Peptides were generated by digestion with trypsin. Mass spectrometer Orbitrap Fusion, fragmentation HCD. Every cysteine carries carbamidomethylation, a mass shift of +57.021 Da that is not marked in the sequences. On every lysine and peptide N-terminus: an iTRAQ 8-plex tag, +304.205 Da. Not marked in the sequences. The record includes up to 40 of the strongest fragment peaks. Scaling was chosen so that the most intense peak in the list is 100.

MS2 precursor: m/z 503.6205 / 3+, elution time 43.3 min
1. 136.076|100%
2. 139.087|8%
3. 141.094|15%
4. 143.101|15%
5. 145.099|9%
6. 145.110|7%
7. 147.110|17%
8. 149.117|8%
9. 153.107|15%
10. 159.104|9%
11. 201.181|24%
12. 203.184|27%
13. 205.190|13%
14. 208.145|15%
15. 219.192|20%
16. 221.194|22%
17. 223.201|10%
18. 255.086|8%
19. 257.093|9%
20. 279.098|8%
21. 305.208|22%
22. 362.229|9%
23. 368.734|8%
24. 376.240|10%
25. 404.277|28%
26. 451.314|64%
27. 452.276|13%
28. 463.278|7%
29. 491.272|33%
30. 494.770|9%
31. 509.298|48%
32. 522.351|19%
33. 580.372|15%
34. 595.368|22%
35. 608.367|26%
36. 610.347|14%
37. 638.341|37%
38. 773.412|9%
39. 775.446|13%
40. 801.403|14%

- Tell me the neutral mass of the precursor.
  1507.840 Da, found by subtracting 1.00728 from the m/z and multiplying the difference by 3.

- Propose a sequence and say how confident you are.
  GEFYIGSK
Probability correct: 98%
Other contenders: none found

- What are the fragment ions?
    451.314 y1
  595.368 y3
  362.229 b1
  491.272 b2
  638.341 b3
  801.403 b4
  463.278 a2
  610.347 a3
  773.412 a4
  136.076 immonium Y